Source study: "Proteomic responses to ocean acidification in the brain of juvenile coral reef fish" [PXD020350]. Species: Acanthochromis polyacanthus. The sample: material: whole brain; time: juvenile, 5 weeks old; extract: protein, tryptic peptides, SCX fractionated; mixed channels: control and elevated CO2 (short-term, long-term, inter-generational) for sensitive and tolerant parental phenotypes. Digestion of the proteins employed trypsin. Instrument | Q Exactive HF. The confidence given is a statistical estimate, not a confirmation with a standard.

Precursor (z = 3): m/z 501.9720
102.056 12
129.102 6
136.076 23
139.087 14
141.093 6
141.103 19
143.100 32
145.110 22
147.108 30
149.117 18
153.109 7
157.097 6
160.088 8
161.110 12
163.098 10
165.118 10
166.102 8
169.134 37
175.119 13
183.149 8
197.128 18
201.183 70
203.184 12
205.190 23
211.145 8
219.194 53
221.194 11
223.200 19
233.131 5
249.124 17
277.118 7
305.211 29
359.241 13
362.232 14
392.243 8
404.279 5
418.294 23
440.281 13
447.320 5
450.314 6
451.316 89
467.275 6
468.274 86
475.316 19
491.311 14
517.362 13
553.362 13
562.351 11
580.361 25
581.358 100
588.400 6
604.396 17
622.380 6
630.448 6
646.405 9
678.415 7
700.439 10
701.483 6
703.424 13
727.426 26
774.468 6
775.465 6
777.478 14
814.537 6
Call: [+304.2054]-YLPVFEK[+304.2054]
Confidence: very strong
Calculated mass: 1502.8958 Da | Precursor error: -1.1 ppm | Explained intensity: 38% | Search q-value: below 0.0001 | Protein match: glutathione transferase (A0A3Q1ECN0) | Location: 130-136 | Organism: Acanthochromis polyacanthus | Measured neutral mass: 1502.894 Da
Explained peaks:
immonium E 102.056
immonium Y 136.076
cleaved tag 305.211
a1 440.281
y1 451.316
b1 468.274
a2 553.362
y2-H2O 562.351
y2 580.361
b2 581.358
b3 678.415
y3 727.426
b4 777.478